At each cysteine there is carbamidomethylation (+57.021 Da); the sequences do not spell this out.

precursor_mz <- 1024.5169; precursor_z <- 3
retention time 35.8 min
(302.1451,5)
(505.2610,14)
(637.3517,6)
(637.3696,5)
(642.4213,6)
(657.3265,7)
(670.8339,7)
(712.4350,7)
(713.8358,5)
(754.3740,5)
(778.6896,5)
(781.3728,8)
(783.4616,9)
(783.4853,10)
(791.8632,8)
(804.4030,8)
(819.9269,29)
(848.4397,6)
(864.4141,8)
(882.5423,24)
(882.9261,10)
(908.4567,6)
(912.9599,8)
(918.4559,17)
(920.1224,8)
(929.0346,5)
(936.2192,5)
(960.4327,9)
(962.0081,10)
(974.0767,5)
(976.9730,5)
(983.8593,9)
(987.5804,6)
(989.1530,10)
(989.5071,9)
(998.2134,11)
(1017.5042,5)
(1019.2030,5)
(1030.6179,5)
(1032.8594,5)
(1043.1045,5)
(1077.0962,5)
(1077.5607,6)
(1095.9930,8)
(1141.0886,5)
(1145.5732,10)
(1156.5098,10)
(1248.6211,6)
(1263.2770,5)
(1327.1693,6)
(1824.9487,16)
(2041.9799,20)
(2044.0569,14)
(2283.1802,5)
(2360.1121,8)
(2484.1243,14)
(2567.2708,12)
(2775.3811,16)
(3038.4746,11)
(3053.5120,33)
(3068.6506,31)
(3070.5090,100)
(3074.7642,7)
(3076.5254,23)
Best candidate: KALQSLAAVFSSSGYQGETDLNDAITEAGK
Confidence in the match: fairly confident, 90%
Modified residues: none
Calculated monoisotopic mass: 3070.5095 Da
Mass error: +6.3 ppm
Backbone bonds with an ion: 10 of 29
Source protein: Sorting nexin-9 (Snx9, Q91VH2)
Location: 440-469
Taxon: Mus musculus
Precursor neutral mass: 3070.529 Da
Specificity: one end was not made by the enzyme
Residues the ladder does not order: K1-A7, F10-Y15, T19-L21, D23-I25, T26-K30
Marked peaks:
m/z 505.2610: y5
m/z 804.4030: y8
m/z 918.4559: y9
m/z 781.3728: y15++
m/z 2360.1121: y23
m/z 712.4350: b7
m/z 783.4616: b8
m/z 882.5423: b9
m/z 819.9269: b16++
m/z 848.4397: b17++
m/z 912.9599: b18++
m/z 2567.2708: b25
m/z 637.3517: b13-NH3++

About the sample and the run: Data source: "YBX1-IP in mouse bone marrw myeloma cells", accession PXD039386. The biological material was derived from Mus musculus. Sample details: material: bone marrow myeloma cells; treatment: immunoprecipitation with anti-YBX1 antibody; extract: YBX1 immunoprecipitate, in-gel trypsin digest. Enzymatic digestion was performed using trypsin. MS2 spectra: CID, acquired on Q Exactive HF.